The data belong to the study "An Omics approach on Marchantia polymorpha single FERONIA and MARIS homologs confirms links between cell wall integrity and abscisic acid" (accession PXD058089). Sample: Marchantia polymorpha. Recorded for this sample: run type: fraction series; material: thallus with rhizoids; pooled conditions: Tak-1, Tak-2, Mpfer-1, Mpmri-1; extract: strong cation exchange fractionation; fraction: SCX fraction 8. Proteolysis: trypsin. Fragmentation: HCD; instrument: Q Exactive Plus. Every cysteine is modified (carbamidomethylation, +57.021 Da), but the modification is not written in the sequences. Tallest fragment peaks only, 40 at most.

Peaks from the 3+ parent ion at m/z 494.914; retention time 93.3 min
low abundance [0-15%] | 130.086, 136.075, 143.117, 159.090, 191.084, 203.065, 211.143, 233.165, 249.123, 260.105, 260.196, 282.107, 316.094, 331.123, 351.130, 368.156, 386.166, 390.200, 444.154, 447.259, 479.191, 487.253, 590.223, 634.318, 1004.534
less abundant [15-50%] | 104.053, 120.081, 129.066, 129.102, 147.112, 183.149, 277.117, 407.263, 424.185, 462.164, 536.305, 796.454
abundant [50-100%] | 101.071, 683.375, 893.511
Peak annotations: 101.071 -> a2, 104.053 -> imm. M, 120.081 -> imm. F, 129.066 -> b2, 129.102 -> y1-H2O, 130.086 -> y1-NH3, 147.112 -> y1, 183.149 -> internal PL-CO, 203.065 -> internal DS, 211.143 -> internal PL, 249.123 -> internal FE-CO, 260.105 -> internal MQ, 260.196 -> y2, 277.117 -> internal FE, 331.123 -> b4, 390.200 -> internal LFE, 407.263 -> y3, 424.185 -> internal FEF, 444.154 -> b5-H2O, 447.259 -> y7^2, 462.164 -> b5, 487.253 -> internal PLFE, 536.305 -> y4, 590.223 -> b6, 634.318 -> internal PLFEF, 683.375 -> y5, 796.454 -> y6, 893.511 -> y7, 1004.534 -> y8-NH3
Peptide candidates:
- GADSMQPLFEFLK (99%)
Mods: none; Elemental formula: C68H103N15O20S; Species: Marchantia polymorpha; Precursor neutral mass: 1481.720 Da; Order taken from the database: G1-A2, D3-S4